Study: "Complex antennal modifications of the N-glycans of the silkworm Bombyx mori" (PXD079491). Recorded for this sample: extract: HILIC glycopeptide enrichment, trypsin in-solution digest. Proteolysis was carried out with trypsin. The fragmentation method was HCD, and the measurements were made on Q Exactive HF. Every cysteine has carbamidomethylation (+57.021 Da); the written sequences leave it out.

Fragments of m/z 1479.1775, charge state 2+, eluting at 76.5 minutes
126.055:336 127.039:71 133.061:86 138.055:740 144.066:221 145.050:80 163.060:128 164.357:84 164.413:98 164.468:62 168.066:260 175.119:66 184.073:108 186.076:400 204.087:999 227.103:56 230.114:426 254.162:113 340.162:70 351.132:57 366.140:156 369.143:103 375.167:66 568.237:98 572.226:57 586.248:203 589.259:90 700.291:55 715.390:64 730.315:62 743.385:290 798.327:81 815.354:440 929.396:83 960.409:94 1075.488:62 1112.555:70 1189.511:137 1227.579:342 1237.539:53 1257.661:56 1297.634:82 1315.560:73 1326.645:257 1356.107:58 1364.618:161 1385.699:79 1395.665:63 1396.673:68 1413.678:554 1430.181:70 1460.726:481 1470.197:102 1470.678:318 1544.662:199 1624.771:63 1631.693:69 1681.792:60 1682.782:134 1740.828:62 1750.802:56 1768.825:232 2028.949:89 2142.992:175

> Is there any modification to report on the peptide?
No reportable modification.

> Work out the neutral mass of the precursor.
A neutral mass of 2956.340 Da follows from (m/z − 1.00728) × 2.

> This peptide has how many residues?
29 amino acid residues.

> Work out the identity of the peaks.
133.061 -> y1 +N, 230.114 -> y2 +P, 589.259 -> y6, 815.354 -> y8 +PE, 929.396 -> y9 +N, 1189.511 -> y11 +PY, 1544.662 -> y16, 1631.693 -> y17 +S, 254.162 -> b2 +RP, 743.385 -> b6, 1112.555 -> b10, 1227.579 -> b11 +D, 1326.645 -> b12 +V, 1413.678 -> b13 +S, 1624.771 -> b16 +PGG, 1681.792 -> b17 +G, 1768.825 -> b18 +S, 2028.949 -> b20 +PY, 2142.992 -> b21 +N, 1364.618 -> b27++, 340.162 -> y3-H2O, 572.226 -> y6-NH3, 700.291 -> y7-H2O, 798.327 -> y8-NH3, 1315.560 -> y13-H2O, 1395.665 -> b13-H2O, 1750.802 -> b18-H2O, 1356.107 -> b27-NH3++, 715.390 -> a6, 1740.828 -> a18, 227.103 -> internal-PE, 375.167 -> internal-PYN, 586.248 -> internal-PESGSQ, 1396.673 -> b13-H2O 13C

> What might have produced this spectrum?
RPPYTQPGSQDVSPGGGSPYNPESGSQPN
How sure: confident, 99%

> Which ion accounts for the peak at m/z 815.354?
m/z 815.354 is y8: the last 8 residues (PESGSQPN), charge 1+.

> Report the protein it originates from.
Hemolin (A0A8R2R804), residues 912 to 940 (other genes whose proteins hold it: 9).